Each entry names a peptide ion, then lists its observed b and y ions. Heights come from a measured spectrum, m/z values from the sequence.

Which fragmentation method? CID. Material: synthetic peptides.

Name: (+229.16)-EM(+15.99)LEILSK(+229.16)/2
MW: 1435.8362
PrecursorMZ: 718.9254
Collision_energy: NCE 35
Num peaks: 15
345.242 4 y4 2+
359.213 38 b1
376.276 44 y1
463.308 66 y2
506.248 13 b2
576.392 72 y3
619.332 18 b3
689.476 100 y4
748.375 43 b4
818.518 50 y5
861.459 38 b5
931.603 27 y6
974.543 30 b6
1061.575 17 b7
1078.638 19 y7

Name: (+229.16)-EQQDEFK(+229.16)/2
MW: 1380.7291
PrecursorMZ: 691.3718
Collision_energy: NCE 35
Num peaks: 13
359.213 23 b1
376.276 21 y1
384.210 92 y4 2+
487.271 16 b2
523.344 41 y2
615.330 14 b3
652.387 86 y3
730.357 100 b4
767.414 19 y4
859.399 30 b5
895.472 12 y5
1006.468 25 b6
1023.531 19 y6

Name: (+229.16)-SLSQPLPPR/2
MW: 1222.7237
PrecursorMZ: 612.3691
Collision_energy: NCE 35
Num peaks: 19
175.119 5 y1
272.172 4 y2
290.184 1 y5 2+
317.202 18 b1
354.214 1 y6 2+
369.224 33 y3
430.286 16 b2
454.272 1 y8 2+
482.309 3 y4
517.318 15 b3
579.361 45 y5
645.377 52 b4
707.420 7 y6
742.430 10 b5
794.452 26 y7
855.514 100 b6
907.536 16 y8
952.567 3 b7
1049.619 10 b8

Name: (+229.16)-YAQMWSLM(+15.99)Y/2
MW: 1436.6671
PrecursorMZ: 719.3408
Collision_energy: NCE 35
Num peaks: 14
329.117 52 y2
393.234 3 b1
442.201 17 y3
464.271 7 b2
529.233 42 y4
592.329 25 b3
723.370 12 b4
846.352 8 y6
909.449 100 b5
974.411 3 y7
996.481 35 b6
1045.448 3 y8
1109.565 87 b7
1256.600 3 b8

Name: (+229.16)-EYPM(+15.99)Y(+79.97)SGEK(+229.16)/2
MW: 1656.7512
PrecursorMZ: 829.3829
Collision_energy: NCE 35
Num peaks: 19
359.213 59 b1
376.276 28 y1
505.318 7 y2
520.222 3 y6 2+
522.276 100 b2
562.340 10 y3
568.748 6 y7 2+
619.329 5 b3
649.372 11 y4
650.280 13 y8 2+
766.364 19 b4
892.401 9 y5
1009.394 4 b5
1039.437 7 y6
1096.426 3 b6
1136.490 73 y7
1153.447 2 b7
1282.490 23 b8
1299.553 27 y8

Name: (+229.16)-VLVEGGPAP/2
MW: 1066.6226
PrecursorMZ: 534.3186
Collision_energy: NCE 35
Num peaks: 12
187.108 7 y2
284.160 5 y3
341.182 4 y4
398.203 5 y5
442.323 29 b2
527.246 6 y6
541.391 8 b3
626.314 6 y7
670.434 14 b4
727.455 6 b5
784.477 20 b6
952.567 100 b8

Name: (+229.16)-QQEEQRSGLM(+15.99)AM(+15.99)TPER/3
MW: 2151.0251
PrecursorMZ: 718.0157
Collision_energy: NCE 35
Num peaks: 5
615.330 50 b3
640.808 50 y11 2+
704.837 50 y12 2+
744.373 100 b4
989.464 75 b15 2+

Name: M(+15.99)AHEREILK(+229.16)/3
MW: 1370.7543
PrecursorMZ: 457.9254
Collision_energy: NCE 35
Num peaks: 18
219.080 4 b2
245.184 3 y2 2+
321.145 4 b5 2+
356.139 4 b3
366.247 1 y4 2+
376.276 24 y1
385.666 100 b6 2+
442.208 33 b7 2+
444.297 10 y5 2+
485.181 1 b4
489.360 35 y2
498.750 9 b8 2+
508.819 26 y6 2+
577.348 35 y7 2+
602.444 4 y3
612.867 10 y8 2+
770.325 3 b6
883.409 1 b7

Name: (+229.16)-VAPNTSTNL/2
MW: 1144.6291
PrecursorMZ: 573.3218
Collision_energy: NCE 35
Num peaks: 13
246.145 34 y2
329.239 16 b1
347.193 20 y3
400.276 100 b2
434.225 18 y4
535.272 14 y5
611.371 18 b4
712.419 44 b5
746.368 30 y7
799.451 48 b6
817.405 10 y8
900.499 92 b7
1014.542 8 b8

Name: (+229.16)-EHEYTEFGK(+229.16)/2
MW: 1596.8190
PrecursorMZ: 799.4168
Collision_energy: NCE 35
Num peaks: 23
359.213 39 b1
376.276 29 y1
405.732 2 y5 2+
433.297 36 y2
445.216 2 b5 2+
487.263 5 y6 2+
496.272 45 b2
551.785 5 y7 2+
580.366 73 y3
583.272 4 b7 2+
611.783 13 b8 2+
620.314 26 y8 2+
625.314 64 b3
709.408 40 y4
788.378 30 b4
810.456 39 y5
889.425 18 b5
973.519 100 y6
1018.468 45 b6
1102.562 36 y7
1165.536 23 b7
1222.558 22 b8
1239.621 47 y8